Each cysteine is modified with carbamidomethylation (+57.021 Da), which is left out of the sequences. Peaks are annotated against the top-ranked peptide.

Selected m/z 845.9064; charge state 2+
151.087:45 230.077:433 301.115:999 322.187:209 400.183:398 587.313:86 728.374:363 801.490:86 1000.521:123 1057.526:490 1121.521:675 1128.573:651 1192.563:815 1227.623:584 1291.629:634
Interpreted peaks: b2 at 230.077; b3 at 301.115; b4 at 400.183; y5-CH4SO at 587.313; y11-CH4SO at 1057.526; y11 at 1121.521; y12 at 1192.563; y13 at 1291.629
Ranking:
1. NDAVVAGGGAIDM(ox)EISR (90%)
Mass error: -0.6 ppm | Intensity explained: 69% | Bonds covered: 5 of 16 | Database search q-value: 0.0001 | Protein: T-complex protein 1 subunit eta (LOC113507248, A0A7E5WZQ1)

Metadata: Organisms in this study: Spodoptera frugiperda and Trichoplusia ni. Conditions of this sample: strain: High Five; material: cells; extract: tryptic peptides, high pH reversed-phase prefractionated; method: MaxQuant Andromeda peak list, HCD FTMS. The peptides come from proteins digested with trypsin. Multiply charged fragments may be listed at their singly charged m/z, since the data were charge-deconvoluted.